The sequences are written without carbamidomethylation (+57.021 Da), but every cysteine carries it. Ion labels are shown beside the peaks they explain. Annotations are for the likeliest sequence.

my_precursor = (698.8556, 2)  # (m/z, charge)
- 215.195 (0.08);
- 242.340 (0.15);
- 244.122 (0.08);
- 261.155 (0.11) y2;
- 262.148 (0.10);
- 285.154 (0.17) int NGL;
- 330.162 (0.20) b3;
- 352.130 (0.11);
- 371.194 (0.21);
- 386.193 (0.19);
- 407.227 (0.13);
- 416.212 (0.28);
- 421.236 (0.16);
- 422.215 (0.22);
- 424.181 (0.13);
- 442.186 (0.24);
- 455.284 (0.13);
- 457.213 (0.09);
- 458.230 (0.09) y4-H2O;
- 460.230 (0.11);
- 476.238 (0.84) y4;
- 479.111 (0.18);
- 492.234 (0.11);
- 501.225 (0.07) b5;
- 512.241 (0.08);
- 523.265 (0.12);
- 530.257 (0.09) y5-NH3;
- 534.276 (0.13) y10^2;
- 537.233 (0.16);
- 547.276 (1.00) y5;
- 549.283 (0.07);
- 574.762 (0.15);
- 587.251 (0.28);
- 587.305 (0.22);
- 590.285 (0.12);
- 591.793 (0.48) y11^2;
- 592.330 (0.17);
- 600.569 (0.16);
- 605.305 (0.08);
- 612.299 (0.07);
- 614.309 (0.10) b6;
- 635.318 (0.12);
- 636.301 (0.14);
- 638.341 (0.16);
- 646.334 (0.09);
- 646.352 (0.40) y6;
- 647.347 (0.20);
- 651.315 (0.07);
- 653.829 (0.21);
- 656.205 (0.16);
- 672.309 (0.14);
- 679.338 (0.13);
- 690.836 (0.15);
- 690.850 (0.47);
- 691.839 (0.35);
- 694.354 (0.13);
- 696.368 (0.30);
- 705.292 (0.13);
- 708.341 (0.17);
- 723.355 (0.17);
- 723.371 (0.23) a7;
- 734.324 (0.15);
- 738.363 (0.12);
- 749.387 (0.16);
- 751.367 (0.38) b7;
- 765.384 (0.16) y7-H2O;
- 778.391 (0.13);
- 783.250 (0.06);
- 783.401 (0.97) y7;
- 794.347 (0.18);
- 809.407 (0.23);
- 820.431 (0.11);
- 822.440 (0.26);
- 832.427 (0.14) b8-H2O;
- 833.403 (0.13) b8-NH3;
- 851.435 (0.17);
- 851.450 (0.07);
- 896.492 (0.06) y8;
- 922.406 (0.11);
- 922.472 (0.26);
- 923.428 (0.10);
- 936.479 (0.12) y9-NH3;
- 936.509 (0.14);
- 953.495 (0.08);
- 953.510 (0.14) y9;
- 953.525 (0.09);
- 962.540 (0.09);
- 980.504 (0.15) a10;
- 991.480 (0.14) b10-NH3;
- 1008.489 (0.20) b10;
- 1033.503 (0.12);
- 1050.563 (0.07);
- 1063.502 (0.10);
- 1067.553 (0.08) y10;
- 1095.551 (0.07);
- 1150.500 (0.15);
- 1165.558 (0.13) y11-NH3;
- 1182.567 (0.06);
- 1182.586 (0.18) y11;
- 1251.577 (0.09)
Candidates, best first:
#1 TLDNGLHVASQNK (99%)
Theoretical neutral mass: 1395.7106 Da; Precursor error: -10.0 ppm; Share of listed intensity explained: 39%; Bond coverage: 10 of 12; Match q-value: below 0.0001; Measured neutral mass: 1395.697 Da; Order taken from the database: T1-L2, N12-K13

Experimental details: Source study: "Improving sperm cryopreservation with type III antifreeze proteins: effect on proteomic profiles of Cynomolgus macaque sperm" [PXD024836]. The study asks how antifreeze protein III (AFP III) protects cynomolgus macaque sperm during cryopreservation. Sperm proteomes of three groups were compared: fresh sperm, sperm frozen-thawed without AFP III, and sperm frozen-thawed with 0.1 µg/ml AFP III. The sample: organism: Macaca fascicularis; material: sperm. Digestion protease: trypsin. Tandem mass spectra were obtained on timsTOF Pro.